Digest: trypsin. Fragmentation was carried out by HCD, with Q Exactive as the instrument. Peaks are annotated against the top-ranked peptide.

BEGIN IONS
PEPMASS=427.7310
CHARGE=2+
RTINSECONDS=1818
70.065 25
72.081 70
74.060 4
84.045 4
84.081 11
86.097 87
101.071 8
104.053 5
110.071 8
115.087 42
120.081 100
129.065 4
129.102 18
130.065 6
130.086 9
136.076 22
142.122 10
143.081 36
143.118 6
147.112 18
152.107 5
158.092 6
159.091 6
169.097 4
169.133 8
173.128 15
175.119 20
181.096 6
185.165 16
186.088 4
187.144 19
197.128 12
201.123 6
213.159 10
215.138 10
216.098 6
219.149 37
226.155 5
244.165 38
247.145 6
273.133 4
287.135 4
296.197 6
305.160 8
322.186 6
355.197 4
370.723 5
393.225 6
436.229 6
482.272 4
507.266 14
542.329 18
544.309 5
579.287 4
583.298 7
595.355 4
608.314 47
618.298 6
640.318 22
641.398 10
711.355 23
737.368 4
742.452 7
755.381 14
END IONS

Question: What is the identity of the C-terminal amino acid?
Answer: Arginine (R).

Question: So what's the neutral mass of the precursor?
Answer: 853.447 Da = 2 × (m/z − 1.00728).

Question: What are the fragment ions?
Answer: 72.081 V immonium; 74.060 T immonium; 120.081 F immonium; 158.092 y1-NH3; 175.119 y1; 219.149 a2; 247.145 b2; 287.135 int(TNA); 305.160 y2-NH3; 322.186 y2; 393.225 y3; 507.266 y4; 608.314 y5; 737.368 y6-H2O; 755.381 y6

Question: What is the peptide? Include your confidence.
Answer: VFTNAFR, probability 99%

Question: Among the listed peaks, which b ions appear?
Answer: b2.

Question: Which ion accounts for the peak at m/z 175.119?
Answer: The annotation at m/z 175.119 is y1, which stands for the last residue (R), charge 1+.

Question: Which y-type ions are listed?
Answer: y1, y2, y3, y4, y5 and y6.

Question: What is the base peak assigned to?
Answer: The m/z 120.081 peak is F immonium, meaning the immonium ion of phenylalanine.